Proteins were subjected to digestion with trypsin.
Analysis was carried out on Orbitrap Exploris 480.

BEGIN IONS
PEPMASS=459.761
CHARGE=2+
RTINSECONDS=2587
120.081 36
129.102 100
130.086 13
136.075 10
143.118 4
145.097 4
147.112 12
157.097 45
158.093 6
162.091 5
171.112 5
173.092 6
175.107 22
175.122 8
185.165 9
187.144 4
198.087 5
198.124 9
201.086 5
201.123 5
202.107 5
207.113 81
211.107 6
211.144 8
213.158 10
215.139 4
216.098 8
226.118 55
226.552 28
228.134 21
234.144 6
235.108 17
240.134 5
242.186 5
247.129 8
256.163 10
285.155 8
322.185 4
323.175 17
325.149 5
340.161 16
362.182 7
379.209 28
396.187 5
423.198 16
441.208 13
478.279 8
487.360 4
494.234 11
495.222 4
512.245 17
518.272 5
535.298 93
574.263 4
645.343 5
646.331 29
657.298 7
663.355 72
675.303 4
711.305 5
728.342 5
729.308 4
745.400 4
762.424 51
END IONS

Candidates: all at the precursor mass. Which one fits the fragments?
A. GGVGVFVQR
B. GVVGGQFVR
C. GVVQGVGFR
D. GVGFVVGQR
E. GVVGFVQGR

Best fit: C
Ion types: b and y; matched: 1 for A, 6 for B, 8 for C, 3 for D and 5 for E.

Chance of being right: 99%
Annotated peaks: imm. F (120.08), a2 (129.10), b2 (157.10), y1-NH3 (158.09), internal VQ (228.13), b3 (256.16), internal VQG (285.16), y2 (322.19), y3-NH3 (362.18), y3 (379.21), y4 (478.28), y5-NH3 (518.27), y5 (535.30), y6-NH3 (646.33), y6 (663.36), y7-NH3 (745.40), y7 (762.42)